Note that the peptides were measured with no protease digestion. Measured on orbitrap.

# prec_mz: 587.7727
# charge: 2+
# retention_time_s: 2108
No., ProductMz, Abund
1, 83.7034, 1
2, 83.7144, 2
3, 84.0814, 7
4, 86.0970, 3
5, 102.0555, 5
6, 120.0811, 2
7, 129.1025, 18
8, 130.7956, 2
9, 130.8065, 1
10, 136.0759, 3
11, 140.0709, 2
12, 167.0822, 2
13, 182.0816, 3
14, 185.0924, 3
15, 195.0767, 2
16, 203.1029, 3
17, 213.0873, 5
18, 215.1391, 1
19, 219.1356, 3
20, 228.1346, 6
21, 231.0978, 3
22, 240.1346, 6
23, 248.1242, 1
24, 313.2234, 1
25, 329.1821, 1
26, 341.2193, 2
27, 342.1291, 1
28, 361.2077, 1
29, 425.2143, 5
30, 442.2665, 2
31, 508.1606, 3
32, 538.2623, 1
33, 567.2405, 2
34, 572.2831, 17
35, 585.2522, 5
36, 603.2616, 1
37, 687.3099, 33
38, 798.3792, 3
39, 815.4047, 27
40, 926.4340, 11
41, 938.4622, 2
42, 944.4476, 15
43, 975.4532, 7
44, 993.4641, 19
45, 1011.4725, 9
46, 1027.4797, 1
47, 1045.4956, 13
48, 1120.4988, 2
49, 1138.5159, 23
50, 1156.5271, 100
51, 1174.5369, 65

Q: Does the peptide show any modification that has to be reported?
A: None.

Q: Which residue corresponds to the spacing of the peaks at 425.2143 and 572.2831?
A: The separation is 147.0688, consistent with phenylalanine (F) at residue mass 147.0684.

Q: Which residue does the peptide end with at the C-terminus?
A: Y, tyrosine.

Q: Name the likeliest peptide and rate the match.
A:
#1 ETEKDFSRY 0.99

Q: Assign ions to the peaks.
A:
84.08 Imm-K-17
102.06 a1
120.08 Imm-F
136.08 Imm-Y
182.08 y1
203.10 a2
213.09 b2-18
231.10 b2
342.13 b3-18
425.21 y3
572.28 y4
585.25 b5-18
603.26 b5
687.31 y5
798.38 y6-17
815.40 y6
926.43 y7-18
944.45 y7
975.45 b8-18
993.46 b8
1027.48 y8-18
1045.50 y8
1174.54 p

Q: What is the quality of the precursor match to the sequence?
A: m/z calculated: 587.7724. Resulting error: +0.5 ppm.

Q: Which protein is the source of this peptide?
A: RNA helicase aquarius (AQR, O60306), residues 887 to 895.

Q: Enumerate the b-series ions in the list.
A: b2, b5 and b8.